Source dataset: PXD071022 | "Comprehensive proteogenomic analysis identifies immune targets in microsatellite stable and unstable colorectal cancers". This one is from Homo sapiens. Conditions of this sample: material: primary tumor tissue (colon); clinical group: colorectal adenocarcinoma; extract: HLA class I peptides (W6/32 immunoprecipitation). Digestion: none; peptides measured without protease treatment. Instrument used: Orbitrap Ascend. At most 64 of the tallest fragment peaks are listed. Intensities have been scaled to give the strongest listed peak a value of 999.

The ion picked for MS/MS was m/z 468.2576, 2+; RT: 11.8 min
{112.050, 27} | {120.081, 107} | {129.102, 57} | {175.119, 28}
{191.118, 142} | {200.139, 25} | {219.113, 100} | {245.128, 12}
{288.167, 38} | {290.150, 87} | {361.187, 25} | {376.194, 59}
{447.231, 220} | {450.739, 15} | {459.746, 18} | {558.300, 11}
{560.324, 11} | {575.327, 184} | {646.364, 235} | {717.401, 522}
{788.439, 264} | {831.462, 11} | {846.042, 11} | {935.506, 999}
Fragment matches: y1 at 175.119 | y3 at 376.194 | y4 at 447.231 | y5 at 575.327 | y5^2 at 288.167 | y6 at 646.364 | y7 at 717.401 | y8 at 788.439 | b2 at 219.113 | b3 at 290.150 | b4 at 361.187 | b6 at 560.324 | y5-17 at 558.300 | a2 at 191.118 | parent-17^2 at 459.746 | parent at 935.506 | internal-AK at 200.139 | Imm-F at 120.081
Sequence: FAAAKASNR (confident)
Mods: none
Precursor mass error: +2.3 ppm
Backbone bonds with an ion: 7 of 8
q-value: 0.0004
Source protein: E3 ubiquitin-protein ligase RNF213 (RNF213, Q63HN8)
Protein positions: 2964-2972
Precursor neutral mass: 934.501 Da